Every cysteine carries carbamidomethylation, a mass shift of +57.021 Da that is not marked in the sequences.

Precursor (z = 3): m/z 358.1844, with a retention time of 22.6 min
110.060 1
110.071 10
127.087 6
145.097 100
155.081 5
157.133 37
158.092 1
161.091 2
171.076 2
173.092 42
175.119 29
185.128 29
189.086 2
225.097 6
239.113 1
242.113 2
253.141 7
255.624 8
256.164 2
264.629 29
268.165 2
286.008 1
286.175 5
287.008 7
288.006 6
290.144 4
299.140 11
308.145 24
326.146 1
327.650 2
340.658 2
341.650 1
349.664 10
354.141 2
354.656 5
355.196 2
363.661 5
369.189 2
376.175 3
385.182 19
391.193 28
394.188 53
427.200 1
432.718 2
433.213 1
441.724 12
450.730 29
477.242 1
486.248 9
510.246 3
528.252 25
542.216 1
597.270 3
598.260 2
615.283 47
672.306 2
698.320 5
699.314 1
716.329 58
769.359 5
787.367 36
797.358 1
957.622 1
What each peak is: 175.119: y(1); 290.144: y(2); 391.193: y(3); 528.252: y(4); 264.629: y(4)++; 615.283: y(5); 308.145: y(5)++; 716.329: y(6); 787.367: y(7); 394.188: y(7)++; 450.730: y(8)++; 486.248: y(9)++; 173.092: b(2); 286.175: b(3); 158.092: y(1)-NH3; 510.246: y(4)-H2O; 255.624: y(4)-H2O++; 597.270: y(5)-H2O; 598.260: y(5)-NH3; 299.140: y(5)-H2O++; 698.320: y(6)-H2O; 349.664: y(6)-H2O++; 769.359: y(7)-H2O; 385.182: y(7)-H2O++; 441.724: y(8)-H2O++; 477.242: y(9)-H2O++; 155.081: b(2)-H2O; 268.165: b(3)-H2O; 145.097: a(2); 157.133: int(AL-CO); 161.091: int(TS-CO); 171.076: int(TS-H2O); 185.128: int(AL); 189.086: int(TS); 225.097: int(SH); 239.113: int(HT); 256.164: int(ALA); 326.146: int(TSH); 354.141: int(HTD); 110.071: imm(H)
Sequence: TALATSHTDR, 99%
Modified residues: none
Calculated monoisotopic mass: 1071.5309 Da
Share of listed intensity explained: 92%
Protein's organism: Homo sapiens
Precursor neutral mass: 1071.531 Da
Order not fixed by the main ion series: none

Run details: The sample is from Homo sapiens. Ion dissociation was performed by HCD.